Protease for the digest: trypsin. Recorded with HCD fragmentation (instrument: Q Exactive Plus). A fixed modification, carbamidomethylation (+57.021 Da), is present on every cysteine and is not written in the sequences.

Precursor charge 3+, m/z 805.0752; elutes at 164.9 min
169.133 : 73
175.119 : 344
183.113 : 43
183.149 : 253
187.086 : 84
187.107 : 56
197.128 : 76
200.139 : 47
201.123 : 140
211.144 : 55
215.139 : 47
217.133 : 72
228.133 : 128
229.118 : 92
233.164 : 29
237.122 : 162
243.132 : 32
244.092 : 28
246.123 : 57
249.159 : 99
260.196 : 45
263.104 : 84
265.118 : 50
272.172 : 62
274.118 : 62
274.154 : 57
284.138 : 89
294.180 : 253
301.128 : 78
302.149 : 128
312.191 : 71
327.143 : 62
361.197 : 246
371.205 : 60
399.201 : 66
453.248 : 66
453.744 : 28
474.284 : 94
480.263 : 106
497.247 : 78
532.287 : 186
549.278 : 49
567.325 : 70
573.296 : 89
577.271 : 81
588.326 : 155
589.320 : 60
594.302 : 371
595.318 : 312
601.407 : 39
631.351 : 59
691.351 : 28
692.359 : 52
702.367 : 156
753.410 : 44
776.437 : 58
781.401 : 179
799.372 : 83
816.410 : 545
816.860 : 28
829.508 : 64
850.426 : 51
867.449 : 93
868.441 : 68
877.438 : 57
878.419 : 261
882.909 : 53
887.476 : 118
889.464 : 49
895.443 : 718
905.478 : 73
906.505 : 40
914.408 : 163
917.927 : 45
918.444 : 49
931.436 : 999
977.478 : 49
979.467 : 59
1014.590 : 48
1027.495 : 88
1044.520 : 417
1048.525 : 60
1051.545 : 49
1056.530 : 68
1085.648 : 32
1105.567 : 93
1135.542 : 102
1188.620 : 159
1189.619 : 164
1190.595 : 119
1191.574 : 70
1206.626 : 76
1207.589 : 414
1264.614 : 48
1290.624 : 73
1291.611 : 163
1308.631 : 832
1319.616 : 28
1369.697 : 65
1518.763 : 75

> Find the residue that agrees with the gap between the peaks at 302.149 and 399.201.
A difference of 97.052 is observed; it matches proline (P), residue mass 97.053.

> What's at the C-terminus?
R, that is, arginine.

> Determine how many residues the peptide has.
Residue count: 20.

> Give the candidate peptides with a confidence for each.
GPFPPVWNPITYLDNNNLWR
Confidence: secure
Other contenders: none in contention

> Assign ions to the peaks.
- 169.13: int(PV-CO)
- 175.12: y1
- 183.15: int(PI-CO)
- 197.13: int(PV)
- 200.14: int(NL-CO)
- 201.12: int(LD-CO)
- 211.14: int(PI)
- 215.14: int(IT)
- 228.13: int(NL)
- 229.12: int(LD)
- 237.12: int(TY-CO)
- 265.12: int(TY)
- 274.15: a3
- 284.14: b3-H2O
- 294.18: int(PPV)
- 301.13: int(WN)
- 302.15: b3
- 312.19: int(PIT)
- 361.20: y2
- 371.21: a4
- 399.20: b4
- 474.28: y3
- 480.26: int(PPVW)
- 497.25: int(PVWN)
- 567.33: a6
- 588.33: y4
- 594.30: int(PPVWN)
- 595.32: b6
- 691.35: int(PPVWNP)
- 702.37: y5
- 753.41: a7
- 781.40: b7
- 816.41: y6
- 867.45: a8
- 877.44: b8-H2O
- 878.42: b8-NH3
- 895.44: b8
- 914.41: y7-NH3
- 931.44: y7
- 1027.50: y8-NH3
- 1044.52: y8
- 1056.53: y17^2
- 1105.57: b10
- 1188.62: b11-H2O
- 1189.62: b11-H2O 13C
- 1206.63: b11
- 1207.59: y9
- 1290.62: y10-H2O
- 1291.61: y10-NH3
- 1308.63: y10
- 1369.70: b12
- 1518.76: y12

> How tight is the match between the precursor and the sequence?
Computed m/z 805.0744, giving +0.9 ppm error.

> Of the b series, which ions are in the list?
b3, b4, b6, b7, b8, b10, b11 and b12.

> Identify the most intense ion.
The ion observed at m/z 931.436 is y7. It represents the last 7 residues (DNNNLWR), charge 1+.